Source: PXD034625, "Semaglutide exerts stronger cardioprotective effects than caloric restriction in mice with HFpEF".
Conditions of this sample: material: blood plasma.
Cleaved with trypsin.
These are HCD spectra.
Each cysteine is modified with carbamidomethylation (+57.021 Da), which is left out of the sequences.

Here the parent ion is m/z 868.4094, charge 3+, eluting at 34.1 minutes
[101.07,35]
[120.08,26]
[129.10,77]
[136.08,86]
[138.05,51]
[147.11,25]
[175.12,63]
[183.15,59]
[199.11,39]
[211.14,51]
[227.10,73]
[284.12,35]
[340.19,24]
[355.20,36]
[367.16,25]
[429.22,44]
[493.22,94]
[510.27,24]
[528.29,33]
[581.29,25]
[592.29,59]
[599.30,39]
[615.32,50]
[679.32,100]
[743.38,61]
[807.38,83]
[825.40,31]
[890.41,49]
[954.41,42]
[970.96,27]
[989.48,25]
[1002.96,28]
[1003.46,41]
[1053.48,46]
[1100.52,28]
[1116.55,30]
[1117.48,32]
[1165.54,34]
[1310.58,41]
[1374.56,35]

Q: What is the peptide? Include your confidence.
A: LPEGTTPEKYLGAEYM[Oxidation]QSVGNM[Oxidation]R
Posterior probability: 0.99
Not ruled out: nothing close

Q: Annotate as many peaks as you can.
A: 101.07: imm Q, 136.08: imm Y, 175.12: y1, 183.15: a2, 199.11: internal TP, 211.14: b2, 227.10: internal PE, 284.12: internal PEG, 340.19: b3, 355.20: internal PEK, 429.22: y4-CH4SO, 493.22: y4, 528.29: y5-CH4SO, 581.29: b6-H2O, 592.29: y5, 599.30: b6, 615.32: b11++, 679.32: y6, 743.38: y7-CH4SO, 807.38: y7, 825.40: b8, 890.41: b16-NH3++, 954.41: y8, 970.96: y17-CH4SO++, 1002.96: y17++, 1003.46: y17++ isotope, 1053.48: y18++, 1116.55: b10, 1117.48: y9, 1310.58: y12-CH4SO

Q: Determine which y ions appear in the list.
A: y1, y4, y5, y6, y7, y8, y9, y17 and y18.

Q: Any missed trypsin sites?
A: Cleavage did not occur after K9; the total is 1.